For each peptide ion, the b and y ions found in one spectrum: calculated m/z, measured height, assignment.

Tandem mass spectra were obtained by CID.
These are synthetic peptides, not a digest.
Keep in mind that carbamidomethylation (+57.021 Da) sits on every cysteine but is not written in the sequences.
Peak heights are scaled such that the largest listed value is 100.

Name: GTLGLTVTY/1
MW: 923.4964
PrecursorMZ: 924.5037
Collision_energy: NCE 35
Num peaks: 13
272.16 1 b3
283.13 5 y2
329.18 2 b4
382.20 1 y3
442.27 11 b5
483.24 11 y4
543.31 19 b6
596.33 25 y5
642.38 100 b7
653.35 9 y6
743.43 59 b8
766.43 16 y7
867.48 1 y8

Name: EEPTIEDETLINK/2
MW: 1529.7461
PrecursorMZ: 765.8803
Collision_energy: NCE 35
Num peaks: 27
259.09 1 b2
261.16 4 y2
356.15 1 b3
359.21 1 y6^2
374.24 4 y3
457.19 1 b4
481.25 1 y8^2
487.32 3 y4
570.28 2 b5
588.31 3 y10^2
588.37 3 y5
636.84 100 y11^2
699.32 1 b6
701.36 2 y12^2
717.41 3 y6
814.35 1 b7
832.44 11 y7
943.39 2 b8
961.48 30 y8
1044.44 1 b9
1074.57 5 y9
1157.52 2 b10
1175.62 1 y10
1270.60 4 b11
1272.67 9 y11
1384.65 1 b12
1401.71 1 y12

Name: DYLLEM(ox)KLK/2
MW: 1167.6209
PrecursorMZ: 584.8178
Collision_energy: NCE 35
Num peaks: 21
260.20 8 y2
268.17 1 y4^2
279.10 58 b2
332.69 1 y5^2
388.29 5 y3
389.23 5 y6^2
392.18 47 b3
445.77 70 y7^2
455.22 1 b7^2
505.27 9 b4
511.76 1 b8^2
527.30 96 y8^2
535.33 27 y4
634.31 8 b5
664.37 64 y5
777.45 100 y6
781.34 4 b6
890.54 43 y7
909.44 7 b7
1022.52 31 b8
1053.60 1 y8

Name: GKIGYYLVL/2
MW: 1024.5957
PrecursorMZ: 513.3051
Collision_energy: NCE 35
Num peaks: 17
186.12 30 b2
231.17 57 y2
260.15 1 b5^2
299.21 11 b3
344.25 8 y3
356.23 14 b4
398.22 15 b7^2
447.76 64 b8^2
507.32 12 y4
519.29 40 b5
670.38 13 y5
682.36 17 b6
727.40 7 y6
795.44 76 b7
840.49 27 y7
894.51 100 b8
968.58 1 y8

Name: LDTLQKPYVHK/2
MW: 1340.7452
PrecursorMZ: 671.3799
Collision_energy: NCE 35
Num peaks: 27
229.12 2 b2
284.17 8 y2
322.18 1 y5^2
330.17 11 b3
350.21 1 b6^2
383.24 2 y3
386.23 1 y6^2
443.25 5 b4
450.26 3 y7^2
480.26 1 b8^2
506.80 5 y8^2
529.80 1 b9^2
546.30 2 y4
557.32 100 y9^2
571.31 15 b5
598.33 31 b10^2
643.36 47 y5
699.40 5 b6
771.45 26 y6
796.46 1 b7
899.51 16 y7
959.52 3 b8
1012.59 5 y8
1058.59 29 b9
1113.64 1 y9
1195.65 13 b10
1228.67 1 y10

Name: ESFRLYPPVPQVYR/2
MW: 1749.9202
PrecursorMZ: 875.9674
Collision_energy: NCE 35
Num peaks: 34
338.18 2 y2
364.15 1 b3
429.75 1 y7^2
437.25 2 y3
447.23 1 b7^2
478.27 6 y8^2
495.76 1 b8^2
520.25 15 b4
545.29 2 b9^2
559.80 1 y9^2
565.31 1 y4
593.82 1 b10^2
616.35 4 y10^2
633.34 8 b5
657.85 1 b11^2
662.36 22 y5
707.38 2 b12^2
761.43 4 y6
788.91 1 b13^2
796.40 33 b6
811.45 83 y13^2
858.48 28 y7
893.45 2 b7
955.54 100 y8
990.50 1 b8
1089.57 44 b9
1118.60 29 y9
1186.63 1 b10
1231.68 27 y10
1314.68 4 b11
1387.78 1 y11
1413.75 5 b12
1534.85 1 y12
1576.82 11 b13

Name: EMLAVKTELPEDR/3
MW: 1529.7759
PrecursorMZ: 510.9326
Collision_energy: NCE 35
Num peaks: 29
175.12 3 y1
210.10 1 y3^2
258.62 41 y4^2
261.09 2 b2
290.15 8 y2
315.17 7 y5^2
336.69 1 b6^2
374.17 1 b3
419.19 5 y3
430.21 1 y7^2
445.21 1 b4
451.74 1 b8^2
494.26 100 y8^2
516.24 32 y4
543.79 20 y9^2
544.28 16 b5
579.31 15 y10^2
621.33 1 b11^2
629.33 5 y5
635.85 22 y11^2
672.37 1 b6
678.84 1 b12^2
701.37 1 y12^2
758.37 1 y6
773.42 1 b7
859.42 1 y7
902.47 1 b8
987.51 1 y8
1015.55 1 b9

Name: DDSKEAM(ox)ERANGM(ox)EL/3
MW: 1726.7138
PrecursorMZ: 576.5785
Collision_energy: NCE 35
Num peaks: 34
231.06 2 b2
261.14 6 y2
288.12 1 b5^2
318.09 1 b3
323.64 1 b6^2
397.16 1 b7^2
403.69 1 y7^2
408.18 3 y3
446.19 1 b4
461.68 1 b8^2
465.20 4 y4
468.22 1 y8^2
539.73 9 b9^2
541.73 2 y9^2
575.23 1 b5
575.25 1 b10^2
577.25 1 y10^2
579.24 1 y5
632.27 24 b11^2
641.77 1 y11^2
646.27 1 b6
650.28 1 y6
660.78 13 b12^2
705.82 1 y12^2
734.30 100 b13^2
749.34 8 y13^2
793.30 1 b7
806.38 1 y7
922.35 1 b8
935.43 1 y8
1078.45 1 b9
1082.46 1 y9
1149.48 1 b10
1320.55 1 b12

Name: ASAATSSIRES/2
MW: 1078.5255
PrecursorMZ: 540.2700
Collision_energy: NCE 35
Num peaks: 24
159.08 2 b2
230.11 12 b3
235.09 8 y2
296.16 1 y5^2
301.15 26 b4
390.20 3 y7^2
391.19 56 y3
402.20 25 b5
423.23 11 b9^2
425.72 2 y8^2
461.24 13 y9^2
487.75 92 b10^2
489.23 18 b6
504.28 44 y4
576.26 8 b7
591.31 56 y5
678.34 100 y6
689.35 9 b8
779.39 96 y7
845.45 48 b9
850.43 30 y8
921.46 16 y9
974.49 5 b10
1008.50 1 y10

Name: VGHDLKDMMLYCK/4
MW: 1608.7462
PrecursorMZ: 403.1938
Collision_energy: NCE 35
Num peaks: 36
147.11 1 y1
154.08 1 y2^2
157.10 1 b2
205.10 1 b4^2
217.46 1 b6^3
235.61 9 y3^2
292.15 15 y4^2
294.16 1 b3
299.48 3 b8^3
307.14 9 y2
325.68 1 b6^2
343.16 23 b9^3
357.67 2 y5^2
380.86 28 b10^3
383.20 1 b7^2
409.18 2 b4
423.19 1 y6^2
435.21 1 b11^3
448.72 22 b8^2
470.21 100 y3
485.23 1 y11^3
488.55 1 b12^3
504.23 20 y12^3
514.24 100 b9^2
522.27 2 b5
544.75 1 y8^2
570.78 28 b10^2
583.29 35 y4
601.29 1 y9^2
650.36 1 b6
652.31 1 b11^2
714.33 1 y5
727.34 1 y11^2
732.33 1 b12^2
765.39 1 b7
896.43 1 b8

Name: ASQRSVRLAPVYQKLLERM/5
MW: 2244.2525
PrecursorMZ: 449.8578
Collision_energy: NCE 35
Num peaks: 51
150.06 1 y1
159.08 1 b2
222.12 1 b4^2
262.48 1 b7^3
263.83 1 y6^3
274.65 1 y4^2
287.14 1 b3
300.18 1 b8^3
306.16 1 y2
306.51 1 y7^3
315.17 1 b6^2
323.86 19 b9^3
331.19 1 y5^2
356.21 29 b10^3
360.87 18 y8^3
389.23 1 b11^3
393.22 8 b7^2
393.89 8 y9^3
395.24 2 y6^2
426.24 6 y10^3
435.20 3 y3
443.24 1 b4
443.59 1 b12^3
459.27 9 y7^2
485.28 100 b9^2
487.61 1 y12^3
528.97 1 b14^3
530.27 1 b5
533.81 9 b10^2
539.65 1 y13^3
540.80 76 y8^2
548.29 3 y4
566.67 5 b15^3
572.67 2 y14^3
583.34 40 b11^2
601.68 1 y15^3
604.36 1 b16^3
629.34 1 b6
638.86 1 y10^2
647.37 1 b17^3
661.37 3 y5
664.88 2 b12^2
674.38 1 y11^2
699.41 1 b18^3
725.41 1 y18^3
728.90 1 b13^2
730.92 1 y12^2
785.44 1 b7
789.47 1 y6
792.95 1 b14^2
917.52 1 y7

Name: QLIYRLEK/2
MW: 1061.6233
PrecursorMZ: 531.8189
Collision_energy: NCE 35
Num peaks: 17
242.15 20 b2
273.17 2 y4^2
276.16 5 y2
355.23 24 b3
389.24 7 y3
394.24 1 b6^2
411.25 13 y6^2
458.77 72 b7^2
467.79 13 y7^2
518.30 1 b4
545.34 17 y4
674.40 4 b5
708.40 71 y5
787.48 7 b6
821.49 100 y6
916.53 38 b7
934.57 13 y7

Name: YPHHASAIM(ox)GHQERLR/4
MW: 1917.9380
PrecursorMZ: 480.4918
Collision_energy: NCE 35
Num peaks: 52
175.12 2 y1
179.09 1 b4^3
202.76 1 b5^3
222.66 2 y3^2
261.12 11 b2
268.12 2 b4^2
280.16 1 y6^3
287.18 1 y4^2
288.20 1 y2
293.15 1 b8^3
299.17 1 y7^3
303.64 5 b5^2
347.16 6 b6^2
348.18 12 y8^3
351.21 2 y5^2
361.17 1 b10^3
382.68 14 b7^2
385.87 17 y9^3
398.18 4 b3
406.85 7 b11^3
409.55 9 y10^3
419.74 7 y6^2
438.56 5 y11^3
439.22 15 b8^2
444.30 4 y3
448.25 33 y7^2
449.54 4 b12^3
462.24 24 y12^3
492.55 1 b13^3
507.93 44 y13^3
512.74 8 b9^2
521.76 54 y8^2
535.24 5 b4
541.25 2 b10^2
553.61 100 y14^3
578.31 21 y9^2
582.28 7 b15^3
585.97 100 y15^3
613.82 20 y10^2
657.34 26 y11^2
692.86 14 y12^2
693.31 14 b6
701.41 1 y5
738.33 1 b13^2
761.39 15 y13^2
764.35 7 b7
829.92 1 y14^2
877.43 1 b8
878.44 1 y15^2
1024.47 1 b9
1081.49 1 b10
1313.67 1 y11

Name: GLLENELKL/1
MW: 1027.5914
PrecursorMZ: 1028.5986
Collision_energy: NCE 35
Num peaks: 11
373.28 12 y3
413.24 29 b4
502.32 6 y4
527.28 8 b5
616.37 71 y5
656.33 49 b6
745.41 50 y6
769.41 100 b7
858.49 27 y7
897.50 54 b8
971.58 12 y8